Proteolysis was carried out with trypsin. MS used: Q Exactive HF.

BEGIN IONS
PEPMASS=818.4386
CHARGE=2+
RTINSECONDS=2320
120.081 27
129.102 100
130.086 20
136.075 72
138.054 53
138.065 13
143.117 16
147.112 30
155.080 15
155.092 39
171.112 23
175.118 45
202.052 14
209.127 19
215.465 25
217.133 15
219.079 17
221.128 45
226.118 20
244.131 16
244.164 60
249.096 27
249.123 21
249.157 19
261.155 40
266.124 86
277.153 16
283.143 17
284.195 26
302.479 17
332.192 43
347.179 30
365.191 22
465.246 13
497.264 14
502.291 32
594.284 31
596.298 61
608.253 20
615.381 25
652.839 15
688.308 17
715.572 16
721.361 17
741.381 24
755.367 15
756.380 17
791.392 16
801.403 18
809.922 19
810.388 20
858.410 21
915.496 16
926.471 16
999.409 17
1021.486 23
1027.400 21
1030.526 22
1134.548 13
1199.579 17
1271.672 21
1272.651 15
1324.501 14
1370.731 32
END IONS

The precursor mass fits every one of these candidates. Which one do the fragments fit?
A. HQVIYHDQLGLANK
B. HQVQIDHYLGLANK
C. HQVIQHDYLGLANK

B

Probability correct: 90%
Fragment assignments: 129.10 y1-H2O, 130.09 y1-NH3, 136.08 imm Y, 143.12 internal LG-CO, 147.11 y1, 171.11 internal LG, 244.13 y2-NH3, 249.10 b2-NH3, 249.16 internal YL-CO, 261.16 y2, 266.12 b2, 277.15 internal YL, 284.20 internal LGL, 332.19 y3, 347.18 b3-H2O, 365.19 b3, 502.29 y5, 596.30 b10^2, 615.38 y6, 652.84 b11^2, 721.36 b6, 741.38 y13-NH3^2, 809.92 p-NH3^2, 858.41 b7, 915.50 y8, 1021.49 b8, 1030.53 y9, 1134.55 b9, 1271.67 y11, 1370.73 y12